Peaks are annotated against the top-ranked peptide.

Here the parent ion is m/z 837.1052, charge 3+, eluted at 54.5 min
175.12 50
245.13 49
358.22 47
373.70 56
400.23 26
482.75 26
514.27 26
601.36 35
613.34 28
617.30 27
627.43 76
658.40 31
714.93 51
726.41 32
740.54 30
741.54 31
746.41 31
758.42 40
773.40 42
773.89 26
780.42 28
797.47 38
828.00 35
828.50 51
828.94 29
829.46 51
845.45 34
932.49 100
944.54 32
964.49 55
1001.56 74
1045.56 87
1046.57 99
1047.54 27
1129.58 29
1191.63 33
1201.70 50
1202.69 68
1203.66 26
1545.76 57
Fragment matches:
* 175.12 = y1 +R
* 400.23 = y3 +PQ
* 514.27 = y4 +N
* 613.34 = y5 +V
* 726.41 = y6 +L
* 797.47 = y7 +A
* 944.54 = y8 +F
* 1001.56 = y9 +G
* 1545.76 = y14
* 773.40 = y14^2
* 746.41 = b6
* 373.70 = b6^2
* 964.49 = b8 +FA
* 482.75 = b8^2
* 617.30 = b11^2 +PGD
* 780.42 = y7-NH3
Plausible peptides: {"HLISTH[+57.0215]FAPGDFQGFALVNPQR": "unlikely", "H[+57.0215]LISTHFAPGDFQGFALVNPQR": "unlikely", "[+57.0215]-HLISTHFAPGDFQGFALVNPQR": "unlikely"}
Too few site-determining ions to place the modification firmly.

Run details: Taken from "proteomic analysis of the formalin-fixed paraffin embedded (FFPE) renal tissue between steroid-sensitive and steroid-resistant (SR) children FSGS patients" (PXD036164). The sample originates from Homo sapiens. Peptides were generated by digestion with trypsin. The instrument in this experiment was Q Exactive HF; ions were fragmented by HCD.